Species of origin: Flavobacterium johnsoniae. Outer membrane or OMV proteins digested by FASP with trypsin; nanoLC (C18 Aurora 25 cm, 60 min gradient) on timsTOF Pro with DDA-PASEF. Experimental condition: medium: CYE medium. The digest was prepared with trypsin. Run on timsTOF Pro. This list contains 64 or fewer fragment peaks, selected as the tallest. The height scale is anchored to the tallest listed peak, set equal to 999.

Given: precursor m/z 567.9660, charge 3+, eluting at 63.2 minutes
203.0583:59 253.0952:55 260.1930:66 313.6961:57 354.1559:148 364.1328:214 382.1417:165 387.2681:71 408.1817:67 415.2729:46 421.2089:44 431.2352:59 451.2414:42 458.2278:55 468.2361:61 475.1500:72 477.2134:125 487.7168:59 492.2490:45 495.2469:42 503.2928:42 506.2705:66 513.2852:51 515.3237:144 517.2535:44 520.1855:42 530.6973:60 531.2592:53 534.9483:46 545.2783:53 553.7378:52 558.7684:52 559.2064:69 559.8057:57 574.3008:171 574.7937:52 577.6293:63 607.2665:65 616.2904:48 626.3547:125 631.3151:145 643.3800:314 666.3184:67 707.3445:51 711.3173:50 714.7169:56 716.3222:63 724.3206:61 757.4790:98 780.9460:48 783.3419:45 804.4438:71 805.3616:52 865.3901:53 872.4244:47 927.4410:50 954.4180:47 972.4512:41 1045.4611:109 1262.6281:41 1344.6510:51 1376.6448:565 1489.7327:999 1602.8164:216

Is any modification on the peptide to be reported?
No, there is none to report.

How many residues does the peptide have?
15 residues in total.

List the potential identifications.
VLIDDGGEVSRDWLK (very high)

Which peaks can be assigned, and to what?
y2+ = 260.1930 | y6+ = 804.4438 | y11++ = 631.3151 | y12+ = 1376.6448 | y13+ = 1489.7327 | y14+ = 1602.8164